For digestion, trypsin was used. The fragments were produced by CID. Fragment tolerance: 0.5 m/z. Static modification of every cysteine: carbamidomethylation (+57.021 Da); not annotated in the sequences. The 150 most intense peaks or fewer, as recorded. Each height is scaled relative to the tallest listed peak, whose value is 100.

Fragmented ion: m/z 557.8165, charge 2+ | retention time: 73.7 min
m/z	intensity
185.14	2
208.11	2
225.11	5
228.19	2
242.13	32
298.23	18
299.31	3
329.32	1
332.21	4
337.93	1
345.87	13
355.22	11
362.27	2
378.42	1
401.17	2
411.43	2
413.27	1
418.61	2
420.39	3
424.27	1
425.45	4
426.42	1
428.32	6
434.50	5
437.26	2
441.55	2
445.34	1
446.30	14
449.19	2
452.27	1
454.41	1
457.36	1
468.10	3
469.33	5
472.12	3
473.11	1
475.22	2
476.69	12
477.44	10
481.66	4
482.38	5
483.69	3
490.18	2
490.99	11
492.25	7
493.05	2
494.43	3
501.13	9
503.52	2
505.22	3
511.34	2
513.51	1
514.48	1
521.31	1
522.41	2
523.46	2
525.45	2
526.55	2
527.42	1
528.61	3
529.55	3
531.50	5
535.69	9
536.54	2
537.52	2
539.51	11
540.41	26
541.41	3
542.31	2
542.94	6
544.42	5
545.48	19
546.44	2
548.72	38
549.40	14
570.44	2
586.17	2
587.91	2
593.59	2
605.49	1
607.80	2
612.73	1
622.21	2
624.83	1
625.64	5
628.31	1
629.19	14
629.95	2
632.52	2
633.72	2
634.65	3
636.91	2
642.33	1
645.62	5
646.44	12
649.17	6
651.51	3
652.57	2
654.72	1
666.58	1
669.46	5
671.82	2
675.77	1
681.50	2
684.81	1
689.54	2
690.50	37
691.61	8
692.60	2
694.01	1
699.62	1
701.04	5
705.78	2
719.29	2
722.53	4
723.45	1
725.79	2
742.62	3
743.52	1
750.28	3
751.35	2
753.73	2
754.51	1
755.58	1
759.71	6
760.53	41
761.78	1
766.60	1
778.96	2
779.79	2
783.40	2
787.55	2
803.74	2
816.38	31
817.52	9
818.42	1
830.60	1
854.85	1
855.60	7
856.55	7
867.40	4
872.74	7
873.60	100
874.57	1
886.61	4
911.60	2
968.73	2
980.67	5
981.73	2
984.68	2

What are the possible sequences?
1. LQINTVNFR(+10.01) | 0.99

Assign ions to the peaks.
873.60,y7
760.53,y6
548.72,precursor-H2O++
242.13,b2
545.48,y4
446.30,y3
646.44,y5
355.22,b3
855.60,y7-H2O
669.46,b6
469.33,b4
225.11,b2-NH3
332.21,y2
651.51,b6-H2O
546.44,y4 isotope
570.44,b5
874.57,y7 isotope

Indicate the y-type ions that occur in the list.
y2, y3, y4, y5, y6 and y7.

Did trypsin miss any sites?
None were missed.